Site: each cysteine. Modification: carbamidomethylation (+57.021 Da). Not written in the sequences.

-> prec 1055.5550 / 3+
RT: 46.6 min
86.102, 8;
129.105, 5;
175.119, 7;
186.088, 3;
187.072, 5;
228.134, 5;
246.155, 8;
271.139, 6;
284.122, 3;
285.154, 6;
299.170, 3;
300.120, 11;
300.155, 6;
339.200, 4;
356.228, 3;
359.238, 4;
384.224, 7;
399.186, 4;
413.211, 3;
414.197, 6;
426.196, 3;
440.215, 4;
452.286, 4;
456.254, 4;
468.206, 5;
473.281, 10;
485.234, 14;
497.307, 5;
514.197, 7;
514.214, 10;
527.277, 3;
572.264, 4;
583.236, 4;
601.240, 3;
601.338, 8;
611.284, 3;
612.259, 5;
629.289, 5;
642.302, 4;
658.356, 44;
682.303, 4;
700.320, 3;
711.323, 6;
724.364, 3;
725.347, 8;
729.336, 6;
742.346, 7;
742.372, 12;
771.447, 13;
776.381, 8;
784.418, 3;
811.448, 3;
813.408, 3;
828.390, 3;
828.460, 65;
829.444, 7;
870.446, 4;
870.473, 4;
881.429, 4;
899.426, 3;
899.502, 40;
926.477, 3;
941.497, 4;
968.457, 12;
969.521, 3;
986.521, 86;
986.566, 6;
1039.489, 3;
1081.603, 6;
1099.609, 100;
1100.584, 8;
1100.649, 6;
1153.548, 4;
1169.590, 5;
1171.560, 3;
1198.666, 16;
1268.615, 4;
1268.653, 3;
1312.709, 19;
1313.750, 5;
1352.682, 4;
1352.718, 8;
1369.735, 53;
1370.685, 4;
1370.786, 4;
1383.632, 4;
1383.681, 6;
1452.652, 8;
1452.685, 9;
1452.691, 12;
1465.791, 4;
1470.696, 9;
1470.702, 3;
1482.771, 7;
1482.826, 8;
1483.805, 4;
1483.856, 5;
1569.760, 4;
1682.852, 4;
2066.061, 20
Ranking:
#1 DALNASGLKPSDVDSVILGNVLSAGLGQNIAR: 0.99
PTMs: none; Formula: C135H230N40O47; Theoretical neutral mass: 3163.6837 Da; Intensity explained: 74%; Bonds covered: 27 of 31; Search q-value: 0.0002; Protein match: Acetyl-CoA C-acetyltransferase (F7218_07425, A0A7K1P1U1); Residues: 36-67; Organism: Helicobacter pylori; Precursor neutral mass: 3163.643 Da; Residues the ladder does not order: D1-A2, P10-D12, N20-V21
Ion assignments:
m/z 175.119: y1
m/z 246.155: y2
m/z 359.238: y3
m/z 473.281: y4
m/z 601.338: y5
m/z 658.356: y6
m/z 771.447: y7
m/z 828.460: y8
m/z 899.502: y9
m/z 986.521: y10
m/z 1099.609: y11
m/z 1312.709: y13
m/z 1369.735: y14
m/z 1482.826: y15
m/z 187.072: b2
m/z 300.155: b3
m/z 414.197: b4
m/z 485.234: b5
m/z 572.264: b6
m/z 629.289: b7
m/z 742.372: b8
m/z 870.473: b9
m/z 1169.590: b12
m/z 1268.653: b13
m/z 1383.681: b14
m/z 1470.702: b15
m/z 1569.760: b16
m/z 1682.852: b17
m/z 2066.061: b21
m/z 456.254: y4-NH3
m/z 811.448: y8-NH3
m/z 969.521: y10-NH3
m/z 1081.603: y11-H2O
m/z 1352.718: y14-NH3
m/z 1465.791: y15-NH3
m/z 468.206: b5-NH3
m/z 611.284: b7-H2O
m/z 612.259: b7-NH3
m/z 724.364: b8-H2O
m/z 725.347: b8-NH3
m/z 1452.691: b15-H2O
m/z 776.381: b16-H2O++
m/z 186.088: internal-NA
m/z 228.134: internal-LN
m/z 271.139: internal-GNV
m/z 285.154: internal-LGN
m/z 299.170: internal-ALN
m/z 300.120: internal-PSD
m/z 384.224: internal-LGNV
m/z 399.186: internal-PSDV
m/z 413.211: internal-LGQN
m/z 514.214: internal-PSDVD
m/z 601.240: internal-PSDVDS

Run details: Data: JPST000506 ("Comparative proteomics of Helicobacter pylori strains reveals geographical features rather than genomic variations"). Conditions of this sample: organism: Helicobacter pylori. Enzyme: trypsin.